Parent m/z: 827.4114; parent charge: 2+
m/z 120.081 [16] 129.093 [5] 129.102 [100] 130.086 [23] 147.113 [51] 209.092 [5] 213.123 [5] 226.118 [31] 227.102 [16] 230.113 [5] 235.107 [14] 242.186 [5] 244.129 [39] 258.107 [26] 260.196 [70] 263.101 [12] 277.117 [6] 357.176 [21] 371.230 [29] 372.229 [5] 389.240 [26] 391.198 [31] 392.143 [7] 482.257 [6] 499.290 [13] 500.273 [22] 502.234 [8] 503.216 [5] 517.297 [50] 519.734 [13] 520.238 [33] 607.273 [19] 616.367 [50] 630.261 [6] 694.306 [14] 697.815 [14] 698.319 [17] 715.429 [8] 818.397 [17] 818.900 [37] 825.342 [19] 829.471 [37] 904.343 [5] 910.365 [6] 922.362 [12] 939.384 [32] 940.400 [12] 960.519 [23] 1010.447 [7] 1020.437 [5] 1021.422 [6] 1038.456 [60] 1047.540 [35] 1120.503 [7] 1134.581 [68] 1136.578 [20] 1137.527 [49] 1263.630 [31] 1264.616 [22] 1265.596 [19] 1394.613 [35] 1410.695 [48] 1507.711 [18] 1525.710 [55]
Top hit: KDFESSMNVVQEIK
Assignment confidence: secure
Mods: none
Formula: C71H116N18O25S
Calculated mass: 1652.8080 Da
Error: +0.2 ppm
Cleavages seen: 13 of 13
Source protein: Protein associated with UVRAG as autophagy enhancer (RUBCNL, Q9H714)
Position in protein: 382-395
Protein's organism: Homo sapiens
Order not shown by the fragments: none
Annotation: y1-H2O at 129.102; y2 at 260.196; y10 at 1134.581; b9 at 1038.456; y13 at 1525.710; y1 at 147.113; y5 at 616.367; y4 at 517.297; b10 at 1137.527; y12 at 1410.695; b2 at 244.129; y7 at 829.471; parent-NH3 2+ at 818.900; b12 at 1394.613; y9 at 1047.540; b4 at 520.238; b8 at 939.384; b3 at 391.198; b2-H2O at 226.118; y11 at 1263.630; y3-H2O at 371.230; y3 at 389.240; internal-QE at 258.107; y8 at 960.519; y1-NH3 at 130.086; y4-NH3 at 500.273; internal-VQE at 357.176; b5 at 607.273; b11 at 1265.596; b7 at 825.342; b13 at 1507.711; parent-H2O 2+ at 818.397; b12 2+ M+1 at 698.319; b2-NH3 at 227.102; imm F at 120.081; b6 at 694.306; internal-DF-CO at 235.107; b12 2+ at 697.815; b9 2+ at 519.734; y4-H2O at 499.290; b8-NH3 at 922.362; internal-DF at 263.101; y6 at 715.429; b4-H2O at 502.234; b10-NH3 at 1120.503; internal-DFE at 392.143; internal-FE at 277.117; b9-NH3 at 1021.422; b9-H2O at 1020.437; internal-QE-CO at 230.113; y2-H2O at 242.186; b4-NH3 at 503.216

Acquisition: Derived from Homo sapiens. Protease: trypsin. The technique used to fragment the peptides was HCD.